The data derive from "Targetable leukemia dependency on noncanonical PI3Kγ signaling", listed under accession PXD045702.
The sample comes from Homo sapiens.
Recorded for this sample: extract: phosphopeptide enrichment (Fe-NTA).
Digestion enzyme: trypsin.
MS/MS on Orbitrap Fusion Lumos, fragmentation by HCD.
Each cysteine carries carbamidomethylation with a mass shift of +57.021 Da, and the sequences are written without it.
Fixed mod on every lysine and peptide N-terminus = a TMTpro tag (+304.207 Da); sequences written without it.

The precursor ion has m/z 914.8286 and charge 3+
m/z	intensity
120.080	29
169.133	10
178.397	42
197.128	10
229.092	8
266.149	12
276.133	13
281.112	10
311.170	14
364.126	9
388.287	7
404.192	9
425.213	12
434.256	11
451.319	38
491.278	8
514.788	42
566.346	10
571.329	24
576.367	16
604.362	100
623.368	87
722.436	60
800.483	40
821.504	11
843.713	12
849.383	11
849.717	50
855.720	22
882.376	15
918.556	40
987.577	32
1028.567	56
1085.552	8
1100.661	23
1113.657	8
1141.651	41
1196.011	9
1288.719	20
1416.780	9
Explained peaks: 120.080 [F immonium] | 169.133 [internal-PV-CO] | 197.128 [internal-PV] | 229.092 [internal-NN] | 276.133 [internal-FQ] | 311.170 [internal-PVN] | 364.126 [internal-S[Phospho]PV] | 404.192 [internal-FQQ] | 425.213 [internal-PVNN] | 434.256 [b1] | 451.319 [y1] | 491.278 [b2] | 566.346 [y2] | 576.367 [a3] | 604.362 [b3] | 623.368 [y3] | 722.436 [y4] | 800.483 [b5] | 821.504 [y5] | 918.556 [y6] | 987.577 [y7-H3PO4] | 1028.567 [b7] | 1085.552 [y7] | 1100.661 [y8-H3PO4] | 1113.657 [a8] | 1141.651 [b8] | 1288.719 [b9] | 1416.780 [b10]
Possible peptides: {"EGLPVNNIFQQIS[Phospho]PVVGDK": "confident, 99%"}
Molecular formula: C108[13C]14H199N26[15N]4O38P
Share of listed intensity explained: 74%
Source protein: Mediator of RNA polymerase II transcription subunit 16 (MED16, Q9Y2X0)
Order not fixed by the main ion series: P4-V5, Q11-I12